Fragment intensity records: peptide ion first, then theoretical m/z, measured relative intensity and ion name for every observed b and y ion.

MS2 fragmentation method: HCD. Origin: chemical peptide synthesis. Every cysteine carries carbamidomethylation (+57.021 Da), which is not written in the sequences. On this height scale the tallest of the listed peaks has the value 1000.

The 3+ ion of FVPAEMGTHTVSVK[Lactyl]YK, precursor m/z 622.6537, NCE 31
(147.113;605) [y1]
(247.144;391) [b2]
(310.176;488) [y2]
(415.234;113) [b4]
(536.250;30) [b10^2]
(585.784;219) [b11^2]
(596.322;75) [y10^2]
(661.842;222) [y11^2]
(675.317;32) [b6]
(696.393;105) [y5]
(726.364;624) [y12^2]
(761.882;136) [y13^2]
(795.461;269) [y6]
(810.409;1000) [y14^2]
(860.424;66) [b15^2]
(896.509;399) [y7]
(1033.568;83) [y8]
(1191.637;78) [y10]
(1322.677;61) [y11]

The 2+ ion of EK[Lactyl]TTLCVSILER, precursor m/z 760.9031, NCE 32
(175.119;1000) [y1]
(304.162;225) [y2]
(330.166;945) [b2]
(417.246;346) [y3]
(431.214;625) [b3]
(452.726;102) [b7^2]
(530.330;31) [y4]
(617.362;423) [y5]
(696.382;54) [y11^2]
(716.430;318) [y6]
(805.376;41) [b6]
(1191.640;11) [y10]
(1346.687;61) [b11]

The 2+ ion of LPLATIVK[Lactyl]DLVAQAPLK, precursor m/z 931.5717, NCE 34
(147.113;188) [y1]
(211.144;1000) [b2]
(260.197;112) [y2]
(324.228;266) [b3]
(357.250;736) [y3]
(395.265;283) [b4]
(428.287;370) [y4]
(496.313;337) [b5]
(556.345;171) [y5]
(609.397;99) [b6]
(627.377;452) [y11^2]
(627.382;452) [y6]
(708.465;65) [b7]
(726.451;141) [y7]
(839.535;186) [y8]
(954.562;280) [y9]
(1023.608;176) [b9]
(1136.693;48) [b10]
(1154.678;327) [y10]
(1253.746;431) [y11]
(1366.830;174) [y12]
(1467.878;207) [y13]
(1538.915;100) [y14]
(1651.999;56) [y15]